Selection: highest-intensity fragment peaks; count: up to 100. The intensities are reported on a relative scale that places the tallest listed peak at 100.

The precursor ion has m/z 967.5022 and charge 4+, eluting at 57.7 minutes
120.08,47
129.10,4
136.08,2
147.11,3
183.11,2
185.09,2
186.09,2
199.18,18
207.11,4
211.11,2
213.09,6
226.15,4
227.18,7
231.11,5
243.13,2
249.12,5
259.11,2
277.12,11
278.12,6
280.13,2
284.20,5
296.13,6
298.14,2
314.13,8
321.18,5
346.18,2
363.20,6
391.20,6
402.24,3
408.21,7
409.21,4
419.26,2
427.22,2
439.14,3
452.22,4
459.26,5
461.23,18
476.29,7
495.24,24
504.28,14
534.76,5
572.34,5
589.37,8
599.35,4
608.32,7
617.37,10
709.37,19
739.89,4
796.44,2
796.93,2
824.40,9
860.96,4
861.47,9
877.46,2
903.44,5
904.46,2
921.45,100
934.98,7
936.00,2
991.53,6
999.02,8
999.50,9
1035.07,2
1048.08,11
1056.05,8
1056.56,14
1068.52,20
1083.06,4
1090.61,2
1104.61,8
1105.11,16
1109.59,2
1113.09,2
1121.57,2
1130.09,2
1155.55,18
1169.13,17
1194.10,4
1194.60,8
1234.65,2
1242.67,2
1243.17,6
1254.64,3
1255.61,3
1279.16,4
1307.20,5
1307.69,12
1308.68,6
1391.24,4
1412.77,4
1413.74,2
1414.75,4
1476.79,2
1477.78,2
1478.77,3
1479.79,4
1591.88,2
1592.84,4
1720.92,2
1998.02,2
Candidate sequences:
* IIGYGLPFPKNPDQRGDLLIEFEVSFPDTISSSSK [99%]
Calculated mass: 3865.9778 Da; Precursor mass error: +0.5 ppm; Cleavages seen: 22 of 34; Precursor neutral mass: 3865.980 Da
Fragment assignments:
- y9, 921.45
- imm F, 120.08
- y5, 495.24
- y10, 1068.52
- y7, 709.37
- y11, 1155.55
- y9++, 461.23
- a2, 199.18
- b21++, 1169.13
- b20++ 13C, 1105.11
- b5, 504.28
- b23++ 13C, 1307.69
- b19++, 1048.08
- EF internal, 277.12
- b6, 617.37
- y8, 824.40
- b20++, 1104.61
- a6, 589.37
- PDT internal, 314.13
- b17++, 934.98
- y4, 408.21
- b2, 227.18
- a5, 476.29
- y6, 608.32
- b18++, 991.53
- PD internal, 213.09
- PDT-H2O internal, 296.13
- b22++ 13C, 1243.17
- GYG internal, 278.12
- IGYG internal, 391.20
- EF-CO internal, 249.12
- b3, 284.20
- y10++, 534.76
- y9-H2O, 903.44
- y3, 321.18
- b23++, 1307.20
- b25-H2O++, 1391.24
- y1-H2O, 129.10
- b6-H2O, 599.35
- b13, 1412.77
- PK internal, 226.15
- y9-H2O++, 452.22
- y12, 1254.64
- y1, 147.11
- EF-H2O internal, 259.11
- b22++, 1242.67
- imm Y, 136.08
- PDTI internal, 427.22
- PD-CO internal, 185.09
- IE internal, 243.13

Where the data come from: The biological material was derived from Homo sapiens. Cleaved with trypsin. Precursors were fragmented using HCD.